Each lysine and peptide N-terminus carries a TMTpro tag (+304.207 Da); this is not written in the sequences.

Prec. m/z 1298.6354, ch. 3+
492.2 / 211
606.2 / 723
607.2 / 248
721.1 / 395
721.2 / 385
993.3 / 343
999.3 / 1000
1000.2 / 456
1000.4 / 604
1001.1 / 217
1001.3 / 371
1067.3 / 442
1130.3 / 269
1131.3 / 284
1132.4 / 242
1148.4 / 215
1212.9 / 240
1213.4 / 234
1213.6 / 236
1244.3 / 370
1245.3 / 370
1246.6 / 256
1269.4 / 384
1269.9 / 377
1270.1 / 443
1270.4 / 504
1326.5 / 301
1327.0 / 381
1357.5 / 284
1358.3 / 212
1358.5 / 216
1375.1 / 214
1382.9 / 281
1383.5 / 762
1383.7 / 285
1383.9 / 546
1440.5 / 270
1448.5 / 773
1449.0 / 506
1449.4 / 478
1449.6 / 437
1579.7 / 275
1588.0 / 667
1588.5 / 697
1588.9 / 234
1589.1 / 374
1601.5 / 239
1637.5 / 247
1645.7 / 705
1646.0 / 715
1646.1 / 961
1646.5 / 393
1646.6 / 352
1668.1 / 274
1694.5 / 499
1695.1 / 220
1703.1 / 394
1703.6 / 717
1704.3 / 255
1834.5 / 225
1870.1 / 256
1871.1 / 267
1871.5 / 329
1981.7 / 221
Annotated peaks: b(3)+ (606.2); b(3)+ iso1 (607.2); b(4)+ (721.1); b(12)++ (993.3); y(8)+ (999.3); y(8)+ iso1 (1000.2); y(9)+ (1130.3); b(14)++ (1148.4); b(15)++ (1212.9); y(10)+ (1244.3); b(16)++ (1269.4); y(11)+ (1357.5); y(11)+ iso1 (1358.3); b(18)++ (1382.9); b(19)++ (1448.5); b(22)-H2O++ (1601.5)
Candidate: ADN[Deamidated]N[Deamidated]FNKEQQNAFYEILNMPNLNEEQR - uncertain; or ADN[Deamidated]NFNKEQQN[Deamidated]AFYEILNMPNLNEEQR - outside chance
Measured neutral mass: 3892.884 Da

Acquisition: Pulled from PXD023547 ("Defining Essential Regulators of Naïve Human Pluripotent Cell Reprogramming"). This sample is of Homo sapiens origin. The study identifies regulators of human primed-to-naïve pluripotent stem cell reprogramming using a genome-wide CRISPR screen. The mass spectrometry part uses qPLEX-RIME to compare chromatin-bound interactors of the PRC1.3 subunit PCGF3 in primed cells, primed cells after 48 hours in 5i/L/A reprogramming medium, naïve cells and primed cells lacking PCGF3/5, multiplexed with TMT 16-plex. Recorded for this sample: material: pluripotent stem cell chromatin; extract: anti-PCGF3+5 chromatin immunoprecipitation (RIME). The protease used was trypsin. Measured on Orbitrap Fusion Lumos (CID). Fragments were measured at unit resolution, so match them within 0.5 m/z.